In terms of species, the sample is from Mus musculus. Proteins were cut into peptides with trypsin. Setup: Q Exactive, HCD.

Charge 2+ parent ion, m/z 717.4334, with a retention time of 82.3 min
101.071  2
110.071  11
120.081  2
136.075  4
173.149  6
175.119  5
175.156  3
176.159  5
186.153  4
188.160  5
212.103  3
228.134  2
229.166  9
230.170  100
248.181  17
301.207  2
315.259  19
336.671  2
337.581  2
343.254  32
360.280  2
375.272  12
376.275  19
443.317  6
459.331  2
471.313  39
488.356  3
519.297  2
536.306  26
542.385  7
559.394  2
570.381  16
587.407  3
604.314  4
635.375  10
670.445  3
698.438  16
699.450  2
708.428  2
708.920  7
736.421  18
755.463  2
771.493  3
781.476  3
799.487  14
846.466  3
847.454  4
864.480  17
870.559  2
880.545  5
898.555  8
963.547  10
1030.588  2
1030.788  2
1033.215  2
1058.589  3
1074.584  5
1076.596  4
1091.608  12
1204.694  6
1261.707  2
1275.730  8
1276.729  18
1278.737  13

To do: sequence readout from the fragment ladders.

The uncharged mass of the precursor at m/z 717.4334 (2+) is 1432.852 Da.

y series read C-terminus first; origin at water plus a proton (19.018):
y1 376.275: +357.257 = K(+229.16)
y2 536.306: +160.031 = C(+57.02)
y3 635.375: +99.069 = V
y4 736.421: +101.046 = T
y5 864.480: +128.059 = Q
y6 963.547: +99.067 = V
y7 1091.608: +128.061 = Q
Going from the last y ion to the whole peptide (MH+): 342.25 = L/I with the terminal +229.16

In the b series, reading runs from the N-terminus and begins at a proton (1.007):
b1 343.254: +342.247 = L/I with the terminal +229.16
b2 471.313: +128.059 = Q
b3 570.381: +99.068 = V
b4 698.438: +128.057 = Q
b5 799.487: +101.049 = T
b6 898.555: +99.068 = V
b7 1058.589: +160.034 = C(+57.02)
What is left from the last b ion to MH+ less water: 357.26 = K(+229.16)

matched_peptide = (tmt)-LQVQTVC(cam)K(tmt); calculated_mass = 1432.848 Da. Telling L from I takes more than these masses.

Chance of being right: 0.99
Assigned peaks:
  376.275 y1+
  536.306 y2+
  635.375 y3+
  736.421 y4+
  864.480 y5+
  963.547 y6+
  1091.608 y7+
  343.254 b1+
  471.313 b2+
  570.381 b3+
  698.438 b4+
  799.487 b5+
  898.555 b6+
  1058.589 b7+
  846.466 y5-H2O+
  847.454 y5-NH3+
  1074.584 y7-NH3+
  781.476 b5-H2O+
  880.545 b6-H2O+
  315.259 a1+
  443.317 a2+
  542.385 a3+
  670.445 a4+
  771.493 a5+
  870.559 a6+
  1030.588 a7+
  708.428 prec-H2O++
  708.920 prec-NH3++
  228.134 internal QV
  101.071 immonium Q
  230.170 cleaved tag